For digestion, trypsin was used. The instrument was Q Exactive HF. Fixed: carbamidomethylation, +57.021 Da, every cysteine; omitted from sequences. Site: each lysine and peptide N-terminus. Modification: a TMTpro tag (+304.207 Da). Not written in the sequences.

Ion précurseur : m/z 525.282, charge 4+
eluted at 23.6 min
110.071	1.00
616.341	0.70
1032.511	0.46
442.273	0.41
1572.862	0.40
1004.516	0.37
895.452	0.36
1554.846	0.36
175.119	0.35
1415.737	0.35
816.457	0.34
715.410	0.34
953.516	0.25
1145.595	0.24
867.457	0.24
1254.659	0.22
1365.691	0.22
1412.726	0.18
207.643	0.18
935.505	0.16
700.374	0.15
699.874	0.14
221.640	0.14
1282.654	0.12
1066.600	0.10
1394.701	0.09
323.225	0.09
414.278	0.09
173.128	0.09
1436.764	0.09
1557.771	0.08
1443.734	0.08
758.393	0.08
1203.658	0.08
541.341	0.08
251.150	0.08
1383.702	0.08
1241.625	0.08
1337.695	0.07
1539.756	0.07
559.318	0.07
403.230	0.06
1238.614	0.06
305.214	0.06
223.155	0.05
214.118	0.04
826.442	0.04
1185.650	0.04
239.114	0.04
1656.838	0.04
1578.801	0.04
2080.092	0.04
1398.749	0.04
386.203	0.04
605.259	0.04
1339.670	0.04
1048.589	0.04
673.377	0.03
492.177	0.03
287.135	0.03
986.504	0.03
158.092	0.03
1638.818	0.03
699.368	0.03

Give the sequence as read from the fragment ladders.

The precursor's neutral mass is 2097.099 Da, given m/z 525.282 and charge 4+.

The y series goes from the C-terminus, and its starting value is water plus a proton (19.018):
y1 175.119: +156.101 = R
y3 403.230: +228.111 = a gap that may be D + L/I, or E + V, or M + P (this step gives no order)
y ion 559.318: +156.088 = a gap that may be R, or G + V (this step gives no order)
y ion 616.341: +57.023 = G
y ion 715.410: +99.069 = V
y ion 816.457: +101.047 = T
y ion 953.516: +137.059 = H
y ion 1066.600: +113.084 = L/I
y ion 1203.658: +137.058 = H
y ion 1557.771: +354.113 = an unassigned stretch
y ion 1656.838: +99.067 = V
How far from the last y ion to MH+? 441.27 = H with the terminal +304.21

b fragments, read from the N-terminus, starting with one proton (1.007):
b1 442.273: +441.266 = H with the terminal +304.21
b2 541.341: +99.068 = V
b4 758.393: +217.052 = a gap that may be C(+57.02) + G (this step gives no order)
b5 895.452: +137.059 = H
b6 1032.511: +137.059 = H
b7 1145.595: +113.084 = L/I
b8 1282.654: +137.059 = H
b9 1383.702: +101.048 = T

So far the sequence reads HV<217.052>HHLHTVG<156.088><228.111>R, with masses in place of the unread parts. L is written for L/I.

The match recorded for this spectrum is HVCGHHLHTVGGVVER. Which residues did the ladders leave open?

- C(+57.02)G: calculated 217.052, observed 217.052
- GV: calculated 156.090, observed 156.088
- VE: calculated 228.111, observed 228.111
Its calculated mass is 2097.098 Da, and the precursor gives 2097.099.

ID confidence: 99%
Assigned peaks:
y1: 175.12
y3: 403.23
y5: 559.32
y6: 616.34
y7: 715.41
y8: 816.46
y9: 953.52
y10: 1066.60
y11: 1203.66
y13(2+): 699.37
y14: 1557.77
y15: 1656.84
b1: 442.27
b1(2+): 221.64
b2: 541.34
b4: 758.39
b5: 895.45
b6: 1032.51
b7: 1145.60
b8: 1282.65
b9: 1383.70
y1-17: 158.09
y2-17: 287.14
y3-17: 386.20
y9-18: 935.51
y10-18: 1048.59
y11-18: 1185.65
y14-18: 1539.76
y15-18: 1638.82
b9-18: 1365.69
b12-18: 1578.80
a1: 414.28
a3: 673.38
a5: 867.46
a6: 1004.52
a8: 1254.66
int VGG: 214.12
int HL-28: 223.16
int HT: 239.11
int HL: 251.15
int CGHH: 492.18
immonium H: 110.07
tag ion: 305.21